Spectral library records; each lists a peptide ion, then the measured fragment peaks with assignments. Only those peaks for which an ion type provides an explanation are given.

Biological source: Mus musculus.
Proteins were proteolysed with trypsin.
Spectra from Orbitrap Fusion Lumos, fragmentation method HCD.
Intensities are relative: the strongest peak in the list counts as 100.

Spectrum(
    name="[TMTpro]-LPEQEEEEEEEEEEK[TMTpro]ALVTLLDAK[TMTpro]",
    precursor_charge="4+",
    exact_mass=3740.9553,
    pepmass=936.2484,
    peakList=[(102.055, 8, "imm E"), (187.144, 6, "TL-CO internal"), (201.123, 4, "VT internal"), (215.139, 7, "TL internal"), (241.082, 28, "EE-H2O internal"), (259.093, 46, "EE internal"), (305.215, 30, "tag ion"), (355.162, 5, "PEQ internal"), (370.125, 23, "EEE-H2O internal"), (388.135, 21, "EEE internal"), (390.304, 9, "a1"), (418.299, 100, "b1"), (451.321, 52, "y1"), (484.206, 4, "PEQE internal"), (504.347, 10, "y2-H2O"), (517.177, 7, "EEEE internal"), (522.358, 58, "y2"), (562.352, 14, "EK[TMTpro] internal"), (613.250, 5, "PEQEE internal"), (633.391, 10, "EK[TMTpro]A internal"), (637.385, 66, "y3"), (644.395, 22, "b3"), (691.396, 15, "EEK[TMTpro] internal"), (742.291, 5, "PEQEEE internal"), (750.470, 44, "y4"), (762.434, 9, "EEK[TMTpro]A internal"), (772.455, 23, "b4"), (820.440, 11, "EEEK[TMTpro] internal"), (863.553, 8, "y5"), (901.498, 25, "b5"), (964.603, 15, "y6"), (1030.541, 23, "b6"), (1063.672, 7, "y7"), (1159.583, 23, "b7"), (1248.088, 5, "b15++"), (1248.597, 9, "b15++ iso1"), (1283.614, 7, "b16++"), (1284.113, 14, "b16++ iso1"), (1288.626, 16, "b8"), (1417.669, 9, "b9")]
)
Confidence: confident, 99%